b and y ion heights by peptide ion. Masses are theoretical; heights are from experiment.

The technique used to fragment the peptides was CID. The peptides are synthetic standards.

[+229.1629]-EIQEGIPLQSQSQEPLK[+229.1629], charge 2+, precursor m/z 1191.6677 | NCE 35
359.213 4 b1+
376.276 3 y1+
472.297 4 b2+
489.360 1 y2+
586.413 23 y3+
600.355 9 b3+
715.455 4 y4+
729.398 15 b4+
742.420 2 y11++
786.419 47 b5+
843.514 3 y5+
899.504 67 b6+
930.546 7 y6+
996.556 2 b7+
1058.604 3 y7+
1109.640 8 b8+
1145.636 16 y8+
1237.699 7 b9+
1273.695 8 y9+
1324.731 3 b10+
1386.779 1 y10+
1452.790 4 b11+
1483.832 100 y11+
1539.822 2 b12+
1596.916 2 y12+
1653.937 11 y13+
1667.880 4 b13+
1782.980 3 y14+
1796.923 15 b14+
1893.976 2 b15+
1911.038 2 y15+

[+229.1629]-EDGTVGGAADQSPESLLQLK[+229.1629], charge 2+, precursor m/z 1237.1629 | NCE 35
359.213 2 b1+
376.276 11 y1+
474.240 16 b2+
489.360 12 y2+
531.261 6 b3+
617.418 12 y3+
632.309 11 b4+
686.406 2 y10++
730.502 18 y4+
731.377 30 b5+
779.438 1 y12++
788.399 8 b6+
843.586 7 y5+
845.420 9 b7+
916.457 19 b8+
921.512 1 y16++
930.619 19 y6+
987.494 24 b9+
1000.547 8 y18++
1058.060 2 y19++
1059.661 8 y7+
1102.521 100 b10+
1156.714 51 y8+
1243.746 7 y9+
1317.612 21 b12+
1371.804 48 y10+
1486.831 10 y11+
1543.707 18 b14+
1557.869 15 y12+
1628.906 3 y13+
1630.739 3 b15+
1685.927 8 y14+
1742.949 14 y15+
1743.823 20 b16+
1842.017 3 y16+
1856.907 6 b17+
1943.065 2 y17+
1984.966 7 b18+
2000.086 6 y18+

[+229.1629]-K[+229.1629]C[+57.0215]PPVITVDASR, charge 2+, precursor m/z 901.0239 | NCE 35
333.188 42 y3+
430.745 5 y8++
448.215 7 y4+
527.798 1 y10++
547.283 4 y5+
577.362 12 b6++
587.428 39 b1+
627.886 17 b7++
648.331 12 y6+
677.420 8 b8++
734.934 31 b9++
747.459 37 b2+
761.415 11 y7+
770.452 17 b10++
813.968 21 b11++
844.512 13 b3+
860.484 16 y8+
957.536 7 y9+
1040.633 14 b5+
1054.589 91 y10+
1153.717 23 b6+
1214.620 57 y11+
1254.764 4 b7+
1353.833 6 b8+
1468.860 100 b9+
1539.897 6 b10+
1626.929 14 b11+

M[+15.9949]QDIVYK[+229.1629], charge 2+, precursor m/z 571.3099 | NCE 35
276.101 6 b2+
376.276 36 y1+
391.128 10 b3+
433.763 2 y5++
497.792 3 y6++
504.212 37 b4+
539.339 100 y2+
603.281 26 b5+
638.407 41 y3+
751.492 8 y4+
766.344 8 b6+
866.518 10 y5+